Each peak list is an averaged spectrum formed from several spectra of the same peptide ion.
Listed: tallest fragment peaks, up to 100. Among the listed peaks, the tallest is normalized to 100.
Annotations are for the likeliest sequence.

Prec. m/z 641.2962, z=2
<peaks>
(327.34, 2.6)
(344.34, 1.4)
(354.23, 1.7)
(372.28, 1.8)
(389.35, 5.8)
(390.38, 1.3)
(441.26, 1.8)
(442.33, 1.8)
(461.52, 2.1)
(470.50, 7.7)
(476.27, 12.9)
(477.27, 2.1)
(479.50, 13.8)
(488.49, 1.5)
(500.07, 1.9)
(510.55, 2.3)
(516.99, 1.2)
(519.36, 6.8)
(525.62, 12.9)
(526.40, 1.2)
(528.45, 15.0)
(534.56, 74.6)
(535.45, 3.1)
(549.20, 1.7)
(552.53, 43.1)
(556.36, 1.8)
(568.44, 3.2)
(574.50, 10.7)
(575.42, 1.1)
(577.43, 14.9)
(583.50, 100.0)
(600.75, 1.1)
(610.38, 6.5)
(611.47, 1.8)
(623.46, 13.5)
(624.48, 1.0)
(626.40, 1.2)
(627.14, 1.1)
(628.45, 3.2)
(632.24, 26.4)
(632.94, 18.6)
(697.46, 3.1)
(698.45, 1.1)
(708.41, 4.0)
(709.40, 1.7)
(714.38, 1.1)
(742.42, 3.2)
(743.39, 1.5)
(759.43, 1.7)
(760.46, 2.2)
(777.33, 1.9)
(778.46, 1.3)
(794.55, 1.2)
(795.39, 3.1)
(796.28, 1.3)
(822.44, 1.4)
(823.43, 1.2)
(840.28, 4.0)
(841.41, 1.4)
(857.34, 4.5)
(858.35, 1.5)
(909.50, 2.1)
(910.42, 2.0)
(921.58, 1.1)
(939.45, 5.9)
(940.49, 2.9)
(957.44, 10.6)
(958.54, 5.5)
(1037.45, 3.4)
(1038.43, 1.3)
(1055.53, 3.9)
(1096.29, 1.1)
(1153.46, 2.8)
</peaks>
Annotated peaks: p-H2O^2 at 632.24, y10-H3PO4^2 or b6-H3PO4 at 528.45, y10^2 at 577.43, b10-H3PO4^2 at 519.36, b8 at 840.28, y10-H3PO4 at 1055.53, b10-H3PO4 at 1037.45, b8-H3PO4 at 742.42, y10 at 1153.46, b9-H3PO4 at 909.50, b5-H3PO4 at 441.26, b8 iso1 at 841.41, b10-H3PO4 iso1 at 1038.43
Plausible peptides:
* KGSVS[+79.9663]STIS[+79.9663]KK: medium, 65%
* KGSVSS[+79.9663]TIS[+79.9663]KK: very low, 20%
* KGS[+79.9663]VSSTIS[+79.9663]KK: very low, 5%
Positional isomers that this scan does not fully resolve.

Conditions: Biological source: Plasmodium falciparum. The fragmentation method was CID. MS2 resolution: low (0.5 m/z tolerance).